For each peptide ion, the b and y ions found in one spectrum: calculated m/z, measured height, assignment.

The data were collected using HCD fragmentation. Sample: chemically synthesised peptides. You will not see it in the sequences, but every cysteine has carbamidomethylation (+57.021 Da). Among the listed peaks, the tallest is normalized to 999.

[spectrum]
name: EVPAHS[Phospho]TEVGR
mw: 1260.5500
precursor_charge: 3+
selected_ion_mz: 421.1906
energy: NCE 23
mz | Intensity | ion
:-: | :-: | :-:
175.119 | 40 | y1
229.118 | 80 | b2
232.140 | 50 | y2
331.209 | 80 | y3
433.182 | 90 | y7^2
460.251 | 20 | y4
517.227 | 999 | y9^2
561.299 | 10 | y5
728.297 | 20 | y6

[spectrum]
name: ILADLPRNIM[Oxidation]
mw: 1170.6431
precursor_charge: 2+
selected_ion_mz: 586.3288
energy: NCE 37
mz | Intensity | ion
:-: | :-: | :-:
166.053 | 135 | y1
227.175 | 716 | b2
279.137 | 27 | y2
298.213 | 40 | b3
323.671 | 40 | y5^2
413.239 | 149 | b4
473.245 | 27 | y8^2
549.281 | 40 | y4
646.334 | 904 | y5
759.418 | 554 | y6
874.445 | 405 | y7
893.520 | 81 | b8
945.482 | 999 | y8
1058.566 | 216 | y9

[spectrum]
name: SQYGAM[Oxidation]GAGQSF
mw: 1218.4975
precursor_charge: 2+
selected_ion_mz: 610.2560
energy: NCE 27
mz | Intensity | ion
:-: | :-: | :-:
166.086 | 999 | y1
216.098 | 729 | b2
253.118 | 839 | y2
379.161 | 220 | b3
381.177 | 40 | y3
436.183 | 50 | b4
438.198 | 80 | y4
507.220 | 100 | b5
509.235 | 659 | y5
566.257 | 250 | y6
654.255 | 130 | b6
711.277 | 90 | b7
713.292 | 529 | y7
782.314 | 210 | b8
784.329 | 689 | y8
839.335 | 160 | b9
841.351 | 60 | y9
967.394 | 170 | b10
1004.414 | 70 | y10

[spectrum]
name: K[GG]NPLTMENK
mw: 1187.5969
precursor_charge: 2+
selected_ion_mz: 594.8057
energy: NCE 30
mz | Intensity | ion
:-: | :-: | :-:
147.113 | 160 | y1
261.156 | 120 | y2
357.188 | 180 | b2
390.198 | 50 | y3
416.715 | 20 | y7^2
521.239 | 80 | y4
567.325 | 30 | b4
622.286 | 150 | y5
668.373 | 30 | b5
735.371 | 40 | y6
799.413 | 20 | b6
832.423 | 999 | y7
928.456 | 40 | b7
946.466 | 90 | y8

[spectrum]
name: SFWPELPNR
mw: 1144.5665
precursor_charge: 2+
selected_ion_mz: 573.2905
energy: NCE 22
mz | Intensity | ion
:-: | :-: | :-:
235.108 | 120 | b2
363.201 | 180 | y6^2
386.215 | 60 | y3
421.187 | 230 | b3
456.240 | 699 | y7^2
499.299 | 30 | y4
518.240 | 10 | b4
628.341 | 30 | y5
725.394 | 999 | y6
760.366 | 20 | b6
911.473 | 110 | y7

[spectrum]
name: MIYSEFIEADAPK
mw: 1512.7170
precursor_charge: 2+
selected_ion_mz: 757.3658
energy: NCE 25
mz | Intensity | ion
:-: | :-: | :-:
147.113 | 20 | y1
244.166 | 130 | y2
245.132 | 529 | b2
315.203 | 80 | y3
408.195 | 120 | b3
430.230 | 50 | y4
495.227 | 40 | b4
501.267 | 100 | y5
624.270 | 40 | b5
630.309 | 230 | y6
635.304 | 140 | y11^2
691.846 | 20 | y12^2
743.393 | 250 | y7
771.338 | 50 | b6
884.422 | 20 | b7
890.462 | 430 | y8
1019.504 | 230 | y9
1106.536 | 539 | y10
1269.600 | 999 | y11
1382.684 | 60 | y12

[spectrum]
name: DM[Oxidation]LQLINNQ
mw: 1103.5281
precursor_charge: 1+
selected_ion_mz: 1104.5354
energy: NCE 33
mz | Intensity | ion
:-: | :-: | :-:
147.076 | 100 | y1
261.119 | 150 | y2
263.070 | 999 | b2
375.162 | 120 | y3
376.154 | 629 | b3
488.246 | 30 | y4
504.212 | 889 | b4
601.330 | 40 | y5
617.296 | 789 | b5
730.380 | 110 | b6
958.466 | 20 | b8

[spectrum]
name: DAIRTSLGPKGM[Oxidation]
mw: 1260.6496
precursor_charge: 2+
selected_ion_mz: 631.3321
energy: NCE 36
mz | Intensity | ion
:-: | :-: | :-:
166.053 | 110 | y1
187.071 | 60 | b2
223.075 | 190 | y2
300.155 | 20 | b3
351.170 | 70 | y3
407.725 | 40 | b8^2
448.222 | 130 | y4
456.257 | 110 | b4
505.244 | 160 | y5
520.298 | 30 | b10^2
538.300 | 20 | y10^2
548.809 | 320 | b11^2
573.819 | 120 | y11^2
618.328 | 30 | y6
644.336 | 150 | b6
705.360 | 20 | y7
757.420 | 320 | b7
806.408 | 30 | y8
814.442 | 999 | b8
911.495 | 30 | b9
962.509 | 10 | y9
1039.589 | 120 | b10
1096.611 | 20 | b11

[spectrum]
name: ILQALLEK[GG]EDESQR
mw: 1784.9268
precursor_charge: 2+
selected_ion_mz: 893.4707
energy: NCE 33
mz | Intensity | ion
:-: | :-: | :-:
175.119 | 90 | y1
227.175 | 170 | b2
303.178 | 40 | y2
355.234 | 360 | b3
390.210 | 150 | y3
426.271 | 490 | b4
503.233 | 30 | y7^2
519.252 | 280 | y4
539.355 | 180 | b5
567.755 | 30 | y8^2
624.297 | 60 | y9^2
634.279 | 200 | y5
652.439 | 40 | b6
680.839 | 30 | y10^2
716.357 | 50 | y11^2
763.322 | 320 | y6
780.387 | 60 | y12^2
781.482 | 30 | b7
836.929 | 80 | y13^2
1005.460 | 579 | y7
1023.620 | 10 | b8
1134.502 | 859 | y8
1247.586 | 999 | y9
1267.689 | 10 | b10
1360.670 | 490 | y10
1431.707 | 470 | y11
1559.766 | 130 | y12
1672.850 | 10 | y13

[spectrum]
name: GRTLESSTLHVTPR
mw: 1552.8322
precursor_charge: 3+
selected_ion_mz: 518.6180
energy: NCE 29
mz | Intensity | ion
:-: | :-: | :-:
175.119 | 190 | y1
214.130 | 30 | b2
272.172 | 230 | y2
305.177 | 989 | y5^2
361.719 | 110 | y6^2
373.219 | 500 | y3
412.243 | 70 | y7^2
416.712 | 40 | b8^2
428.262 | 100 | b4
472.288 | 999 | y4
499.275 | 120 | y9^2
541.783 | 420 | b10^2
557.304 | 180 | b5
563.796 | 30 | y10^2
591.317 | 110 | b11^2
609.347 | 929 | y5
620.338 | 60 | y11^2
641.841 | 80 | b12^2
644.336 | 110 | b6
722.431 | 130 | y6
731.368 | 140 | b7
832.416 | 500 | b8
945.500 | 749 | b9